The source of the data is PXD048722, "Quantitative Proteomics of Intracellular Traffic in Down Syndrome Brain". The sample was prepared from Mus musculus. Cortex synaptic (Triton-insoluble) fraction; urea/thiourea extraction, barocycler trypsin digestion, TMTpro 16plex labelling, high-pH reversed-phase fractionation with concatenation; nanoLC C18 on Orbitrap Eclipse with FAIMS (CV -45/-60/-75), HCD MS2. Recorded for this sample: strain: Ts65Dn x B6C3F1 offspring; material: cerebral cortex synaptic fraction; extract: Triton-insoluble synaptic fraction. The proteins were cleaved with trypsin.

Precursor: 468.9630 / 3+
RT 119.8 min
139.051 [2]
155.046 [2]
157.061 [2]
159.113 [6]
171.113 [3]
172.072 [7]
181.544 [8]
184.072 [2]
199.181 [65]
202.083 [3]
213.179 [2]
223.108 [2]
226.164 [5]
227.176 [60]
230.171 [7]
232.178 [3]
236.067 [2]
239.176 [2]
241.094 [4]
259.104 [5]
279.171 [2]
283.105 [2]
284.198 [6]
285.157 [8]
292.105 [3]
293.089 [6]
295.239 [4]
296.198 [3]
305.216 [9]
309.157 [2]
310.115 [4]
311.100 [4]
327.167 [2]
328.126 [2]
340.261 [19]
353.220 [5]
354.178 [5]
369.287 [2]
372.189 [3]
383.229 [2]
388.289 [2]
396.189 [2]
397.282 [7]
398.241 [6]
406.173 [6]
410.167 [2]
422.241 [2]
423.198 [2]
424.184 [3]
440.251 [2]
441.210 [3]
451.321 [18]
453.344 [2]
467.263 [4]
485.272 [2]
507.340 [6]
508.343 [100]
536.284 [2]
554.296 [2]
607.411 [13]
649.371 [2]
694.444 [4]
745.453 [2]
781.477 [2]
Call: ILIIGNSSVGK[+304.2071]
Confidence: 55%
Also possible: LLIIGNSSVGK[+304.2071] - 20%; LLLIGNSSVGK[+304.2071] - 20%
I/L variants: identical fragment masses.
Measured neutral mass: 1403.867 Da
Peak labels, assuming the first: 171.11 (IG internal), 172.07 (GN internal), 184.07 (NS-H2O internal), 199.18 (a2), 202.08 (NS internal), 226.16 (y1++), 227.18 (b2), 241.09 (GNS-H2O internal), 259.10 (GNS internal), 284.20 (IIG internal), 285.16 (IGN internal), 305.22 (intact tag), 340.26 (b3), 372.19 (IGNS internal), 397.28 (LIIG internal), 398.24 (IIGN internal), 451.32 (y1), 453.34 (b4), 508.34 (y2), 607.41 (y3), 694.44 (y4), 781.48 (y5)